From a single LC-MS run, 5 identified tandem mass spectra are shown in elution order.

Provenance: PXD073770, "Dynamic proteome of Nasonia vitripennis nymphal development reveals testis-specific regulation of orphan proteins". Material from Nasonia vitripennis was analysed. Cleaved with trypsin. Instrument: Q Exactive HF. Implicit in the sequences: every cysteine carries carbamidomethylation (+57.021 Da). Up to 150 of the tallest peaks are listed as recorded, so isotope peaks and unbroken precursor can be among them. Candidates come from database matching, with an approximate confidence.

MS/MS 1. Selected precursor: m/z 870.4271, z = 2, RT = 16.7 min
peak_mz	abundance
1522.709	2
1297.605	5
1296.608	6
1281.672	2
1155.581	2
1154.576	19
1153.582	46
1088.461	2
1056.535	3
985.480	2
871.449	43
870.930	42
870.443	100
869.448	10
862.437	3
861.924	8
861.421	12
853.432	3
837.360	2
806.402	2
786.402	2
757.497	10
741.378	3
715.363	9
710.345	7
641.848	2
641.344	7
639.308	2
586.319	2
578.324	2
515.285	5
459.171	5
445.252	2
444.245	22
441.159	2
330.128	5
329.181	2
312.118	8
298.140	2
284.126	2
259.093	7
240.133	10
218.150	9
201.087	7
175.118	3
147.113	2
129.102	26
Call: EEAEKPAAQEAAAPEAK (very strong)
Chemical formula: C73H118N20O29
Calculated mass: 1738.8374 Da
Measured neutral mass: 1738.840 Da
Specificity: one end was not made by the enzyme
Explained peaks:
129.102  y1-H2O
147.113  y1
201.087  internal EA
218.150  y2
240.133  internal PAA
259.093  b2
298.140  internal APE
312.118  b3-H2O
329.181  y3-H2O
330.128  b3
441.159  b4-H2O
444.245  y4
445.252  y4+i
459.171  b4
515.285  y5
586.319  y6
641.344  y13^2
641.848  y13^2+i
741.378  y15^2
786.402  y8
861.421  parent-H2O^2
861.924  parent-H2O^2+i
985.480  y10
1056.535  y11
1153.582  y12
1154.576  y12+i
1155.581  y12+2i
1281.672  y13
1296.608  b13
1297.605  b13+i
1522.709  b15

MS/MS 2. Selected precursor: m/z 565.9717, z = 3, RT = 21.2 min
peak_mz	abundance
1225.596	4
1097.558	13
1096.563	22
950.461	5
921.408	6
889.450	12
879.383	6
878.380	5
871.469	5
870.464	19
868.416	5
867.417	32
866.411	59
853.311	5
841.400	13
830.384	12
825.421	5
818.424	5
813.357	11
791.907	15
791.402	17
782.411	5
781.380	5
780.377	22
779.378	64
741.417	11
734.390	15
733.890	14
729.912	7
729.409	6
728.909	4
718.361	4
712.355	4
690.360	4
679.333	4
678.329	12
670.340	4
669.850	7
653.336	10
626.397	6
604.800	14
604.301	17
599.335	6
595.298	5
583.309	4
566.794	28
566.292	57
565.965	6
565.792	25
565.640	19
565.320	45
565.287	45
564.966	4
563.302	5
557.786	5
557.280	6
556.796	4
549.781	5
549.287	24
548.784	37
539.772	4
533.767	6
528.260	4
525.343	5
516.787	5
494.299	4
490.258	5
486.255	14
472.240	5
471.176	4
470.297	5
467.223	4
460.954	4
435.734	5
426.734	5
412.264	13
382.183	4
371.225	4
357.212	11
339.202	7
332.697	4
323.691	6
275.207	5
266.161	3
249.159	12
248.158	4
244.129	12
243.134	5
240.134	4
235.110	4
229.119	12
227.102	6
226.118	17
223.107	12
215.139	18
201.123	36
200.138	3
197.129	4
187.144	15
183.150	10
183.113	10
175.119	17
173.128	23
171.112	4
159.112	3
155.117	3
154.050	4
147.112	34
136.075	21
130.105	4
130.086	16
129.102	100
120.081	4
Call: IDKLEPEEDTLHKK isolated at M+1 (very strong)
Chemical formula: C74H123N19O26
Calculated mass: 1693.8887 Da
Measured neutral mass: 1694.893 Da (M+1 peak)
Explained peaks:
129.102  y1-H2O
130.086  y1-NH3
130.105  y1-H2O+i
147.112  y1
201.123  a2
229.119  b2
275.207  y2
339.202  b3-H2O
357.212  b3
371.225  internal KLE
412.264  y3
426.734  y7-H2O^2
435.734  y7^2
467.223  internal DTLH
470.297  b4
486.255  internal DKLE
525.343  y4
539.772  y9-H2O^2
548.784  y9^2
549.287  y9^2+i
599.335  b5
604.301  y10-H2O^2
604.800  y10-H2O^2+i
626.397  y5
669.850  y11^2
733.890  y12^2
734.390  y12^2+i
741.417  y6
782.411  y13-H2O^2
791.402  y13^2
791.907  y13^2+i
825.421  b7
870.464  y7
871.469  y7+i
1096.563  y9
1097.558  y9+i
1225.596  y10

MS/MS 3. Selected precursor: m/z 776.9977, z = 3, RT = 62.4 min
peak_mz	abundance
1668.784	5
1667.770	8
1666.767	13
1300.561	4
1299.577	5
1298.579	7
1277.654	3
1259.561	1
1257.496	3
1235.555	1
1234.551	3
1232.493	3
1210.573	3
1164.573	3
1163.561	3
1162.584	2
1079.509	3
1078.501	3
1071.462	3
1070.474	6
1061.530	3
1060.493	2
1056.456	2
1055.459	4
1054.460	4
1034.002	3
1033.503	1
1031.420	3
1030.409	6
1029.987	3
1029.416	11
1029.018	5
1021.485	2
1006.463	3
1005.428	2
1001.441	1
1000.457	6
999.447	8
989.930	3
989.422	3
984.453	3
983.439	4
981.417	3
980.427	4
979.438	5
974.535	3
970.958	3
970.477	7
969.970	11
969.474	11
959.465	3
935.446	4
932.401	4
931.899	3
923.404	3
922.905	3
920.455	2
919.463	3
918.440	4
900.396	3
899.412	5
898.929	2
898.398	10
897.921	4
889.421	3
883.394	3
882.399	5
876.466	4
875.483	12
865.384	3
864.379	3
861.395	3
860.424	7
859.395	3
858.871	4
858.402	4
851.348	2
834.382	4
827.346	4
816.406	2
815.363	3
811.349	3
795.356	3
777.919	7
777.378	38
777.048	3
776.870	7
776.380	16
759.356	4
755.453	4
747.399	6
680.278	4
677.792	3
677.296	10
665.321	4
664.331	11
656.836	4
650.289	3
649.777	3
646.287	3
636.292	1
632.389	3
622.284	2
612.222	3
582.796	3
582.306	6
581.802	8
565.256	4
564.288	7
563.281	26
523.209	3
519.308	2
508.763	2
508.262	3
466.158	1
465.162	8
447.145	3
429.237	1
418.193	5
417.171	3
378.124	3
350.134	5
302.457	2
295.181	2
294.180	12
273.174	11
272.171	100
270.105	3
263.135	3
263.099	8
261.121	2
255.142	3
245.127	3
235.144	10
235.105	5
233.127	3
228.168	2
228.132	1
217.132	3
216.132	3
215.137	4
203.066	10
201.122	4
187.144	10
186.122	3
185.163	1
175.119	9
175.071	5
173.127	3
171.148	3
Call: SDFDFSSKDPMATSM(+15.99)TPGDFK isolated at M+2 (very strong)
Chemical formula: C100H147N23O37S2
Calculated mass: 2325.9770 Da
Measured neutral mass: 2327.971 Da (M+2 peak)
Explained peaks:
175.071  a2
203.066  b2
294.180  y2
295.181  y2+i
350.134  b3
418.193  internal SSKD
447.145  b4-H2O
465.162  b4
563.281  y5
564.288  y5+i
612.222  b5
664.331  y6
898.398  y8
922.905  y17-H2O^2
923.404  y17-H2O^2+i
935.446  y9-CH4SO
980.427  y18-H2O^2
989.422  y18^2
989.930  y18^2+i
999.447  y9
1000.457  y9+i
1029.416  b9
1054.460  y19-NH3^2
1070.474  y10
1257.496  b11
1298.579  y12
1299.577  y12+i

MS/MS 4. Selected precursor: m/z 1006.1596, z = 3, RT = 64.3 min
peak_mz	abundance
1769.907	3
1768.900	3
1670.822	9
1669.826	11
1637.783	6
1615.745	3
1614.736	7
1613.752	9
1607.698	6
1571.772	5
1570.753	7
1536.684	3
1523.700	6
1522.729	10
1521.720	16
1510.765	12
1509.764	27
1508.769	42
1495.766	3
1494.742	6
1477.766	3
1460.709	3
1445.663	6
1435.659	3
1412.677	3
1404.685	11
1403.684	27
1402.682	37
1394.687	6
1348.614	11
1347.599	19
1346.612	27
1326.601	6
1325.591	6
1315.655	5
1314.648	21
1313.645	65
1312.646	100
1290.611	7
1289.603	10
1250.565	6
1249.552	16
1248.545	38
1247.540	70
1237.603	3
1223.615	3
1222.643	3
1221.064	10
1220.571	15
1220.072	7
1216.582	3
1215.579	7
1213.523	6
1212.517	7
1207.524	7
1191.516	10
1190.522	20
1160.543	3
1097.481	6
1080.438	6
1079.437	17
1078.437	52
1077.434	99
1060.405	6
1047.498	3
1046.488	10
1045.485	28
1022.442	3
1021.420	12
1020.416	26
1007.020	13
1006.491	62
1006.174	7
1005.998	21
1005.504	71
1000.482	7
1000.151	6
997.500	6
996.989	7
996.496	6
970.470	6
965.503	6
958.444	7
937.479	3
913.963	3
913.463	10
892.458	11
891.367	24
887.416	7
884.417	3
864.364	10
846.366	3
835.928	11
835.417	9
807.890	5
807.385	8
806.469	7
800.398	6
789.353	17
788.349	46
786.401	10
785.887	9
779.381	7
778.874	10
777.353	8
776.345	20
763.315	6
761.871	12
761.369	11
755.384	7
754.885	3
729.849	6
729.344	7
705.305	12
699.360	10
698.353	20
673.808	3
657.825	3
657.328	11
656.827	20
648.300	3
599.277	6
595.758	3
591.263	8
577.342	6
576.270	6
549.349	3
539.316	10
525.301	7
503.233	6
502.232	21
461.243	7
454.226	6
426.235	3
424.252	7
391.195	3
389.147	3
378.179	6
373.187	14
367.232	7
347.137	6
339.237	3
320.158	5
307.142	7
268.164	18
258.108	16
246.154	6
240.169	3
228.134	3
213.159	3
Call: VGYAQEDTPKAEIPAVVGIGEDANCNAAR isolated at M+1 (very strong)
Chemical formula: C127H203N37O46S
Calculated mass: 3014.4404 Da
Measured neutral mass: 3015.457 Da (M+1 peak)
Explained peaks:
228.134  internal GIG
246.154  y2
258.108  internal QE
268.164  internal PAV
320.158  b3
367.232  internal PAVV
373.187  b4-H2O
391.195  b4
424.252  internal PAVVG
502.232  b5-NH3
503.233  b5-NH3+i
539.316  internal PKAEI
591.263  y5
595.758  y11^2
648.300  b6
673.808  y13^2
705.305  y6
763.315  b7
776.345  y7
777.353  y7+i
785.887  b15^2
807.385  y16^2
807.890  y16^2+i
835.417  b16^2
846.366  b8-H2O
864.364  b8
891.367  y8
913.463  b18^2
913.963  b18^2+i
1000.151  parent-NH3^3
1000.482  parent-NH3^3+i
1020.416  y9
1021.420  y9+i
1060.405  y10-NH3
1077.434  y10
1078.437  y10+i
1079.437  y10+2i
1080.438  y10+3i
1160.543  b11
1190.522  y11
1191.516  y11+i
1247.540  y12
1248.545  y12+i
1249.552  y12+2i
1250.565  y12+3i
1289.603  b12
1290.611  b12+i
1346.612  y13
1402.682  b13
1403.684  b13+i
1404.685  b13+2i
1412.677  b28-NH3^2
1445.663  y14
1570.753  b15
1613.752  y16
1669.826  b16
1670.822  b16+i
1768.900  b17
1769.907  b17+i

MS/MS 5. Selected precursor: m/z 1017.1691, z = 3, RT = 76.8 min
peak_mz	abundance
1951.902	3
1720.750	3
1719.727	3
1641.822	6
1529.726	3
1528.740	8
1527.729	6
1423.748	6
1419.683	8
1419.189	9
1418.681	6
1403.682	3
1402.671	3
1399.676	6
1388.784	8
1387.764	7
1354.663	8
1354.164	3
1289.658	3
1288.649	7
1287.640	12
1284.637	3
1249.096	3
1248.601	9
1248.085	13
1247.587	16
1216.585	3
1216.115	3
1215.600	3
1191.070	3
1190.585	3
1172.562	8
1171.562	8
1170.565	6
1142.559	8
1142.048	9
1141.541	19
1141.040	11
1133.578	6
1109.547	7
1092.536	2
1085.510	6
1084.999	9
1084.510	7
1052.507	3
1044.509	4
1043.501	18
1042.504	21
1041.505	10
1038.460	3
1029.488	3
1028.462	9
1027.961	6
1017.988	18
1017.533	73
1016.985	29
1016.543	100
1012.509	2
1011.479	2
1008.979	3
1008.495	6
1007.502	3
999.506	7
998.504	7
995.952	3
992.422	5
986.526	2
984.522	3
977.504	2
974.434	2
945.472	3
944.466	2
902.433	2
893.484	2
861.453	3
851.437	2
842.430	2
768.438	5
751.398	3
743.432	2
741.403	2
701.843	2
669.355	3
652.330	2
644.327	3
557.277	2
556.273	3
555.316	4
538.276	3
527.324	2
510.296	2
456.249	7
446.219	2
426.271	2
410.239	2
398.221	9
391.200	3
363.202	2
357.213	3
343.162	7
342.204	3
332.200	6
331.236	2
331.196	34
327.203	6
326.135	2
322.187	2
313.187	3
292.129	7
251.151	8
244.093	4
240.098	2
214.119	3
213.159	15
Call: IVENVNVIIATYSDDDGPM(+15.99)GEVRVDPSK isolated at M+1 (very strong)
Chemical formula: C130H210N34O48S
Calculated mass: 3047.4757 Da
Measured neutral mass: 3048.485 Da (M+1 peak)
Explained peaks:
213.159  b2
313.187  y3-H2O
327.203  internal NVI
331.196  y3
332.200  y3+i
342.204  b3
343.162  internal VEN
426.271  internal VNVI
446.219  y4
456.249  b4
527.324  a5
555.316  b5
644.327  y12^2
652.330  b6-NH3
669.355  b6
701.843  y13^2
751.398  b7-NH3
768.438  b7
986.526  y9
992.422  y18^2
995.952  y19-CH4SO^2
1027.961  y19^2
1028.462  y19^2+i
1052.507  y20-CH4SO^2
1084.510  y20^2
1133.578  y10
1141.040  y21^2
1141.541  y21^2+i
1142.048  y21^2+2i
1142.559  y21^2+3i
1190.585  y22^2
1215.600  y23-CH4SO^2
1247.587  y23^2
1248.085  y23^2+i
1287.640  y12
1288.649  y12+i
1289.658  y12+2i
1354.164  y25^2
1354.663  y25^2+i
1399.676  b26-NH3^2
1402.671  y13
1403.682  y13+i
1418.681  y26^2
1419.189  y26^2+i
1419.683  y26^2+2i
1719.727  y16